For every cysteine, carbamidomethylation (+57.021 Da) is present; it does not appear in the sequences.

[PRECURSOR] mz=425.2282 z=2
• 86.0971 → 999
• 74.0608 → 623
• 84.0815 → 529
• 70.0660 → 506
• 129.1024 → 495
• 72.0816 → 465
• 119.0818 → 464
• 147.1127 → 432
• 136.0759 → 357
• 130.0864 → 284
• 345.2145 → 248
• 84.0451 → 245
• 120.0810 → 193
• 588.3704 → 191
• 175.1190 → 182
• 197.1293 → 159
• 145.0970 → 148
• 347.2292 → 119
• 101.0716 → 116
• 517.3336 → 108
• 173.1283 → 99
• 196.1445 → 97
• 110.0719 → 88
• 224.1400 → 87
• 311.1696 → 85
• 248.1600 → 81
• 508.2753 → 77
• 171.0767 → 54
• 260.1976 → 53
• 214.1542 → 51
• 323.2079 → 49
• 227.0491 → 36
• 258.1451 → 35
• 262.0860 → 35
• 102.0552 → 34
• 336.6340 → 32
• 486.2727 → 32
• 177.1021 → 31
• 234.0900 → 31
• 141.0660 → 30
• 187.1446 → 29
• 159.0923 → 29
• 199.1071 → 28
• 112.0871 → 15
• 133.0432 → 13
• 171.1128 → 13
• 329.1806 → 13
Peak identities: 74.06 a1, 84.08 immonium K-NH3, 86.10 immonium L/I, 129.10 y1-H2O, 130.09 y1-NH3, 133.04 immonium C(cam), 147.11 y1, 234.09 a2, 258.15 internal GLS, 260.20 y2, 262.09 b2, 329.18 internal AGLS, 347.23 y3, 517.33 y5, 588.37 y6
Possible peptides: {"TCAGLSLK": 0.95}
Intensity explained: 49%; Backbone bonds with an ion: 5 of 7; Observed mass: 848.442 Da; Order not shown by the fragments: T1-C2, G4-L5

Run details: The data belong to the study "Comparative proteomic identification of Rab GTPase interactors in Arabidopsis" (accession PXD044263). The specimen is from Arabidopsis thaliana. The sample: strain: Col-0; material: roots; treatment: naphthyl acetic acid; dose: 5 µM; time: 3 days after treatment (17 days growth); medium: 0.3x Murashige and Skoog, 1% sucrose, liquid; extract: anti-GFP co-immunoprecipitation of crosslinked microsomes. Digestion was done with trypsin. Instrument used: Q Exactive.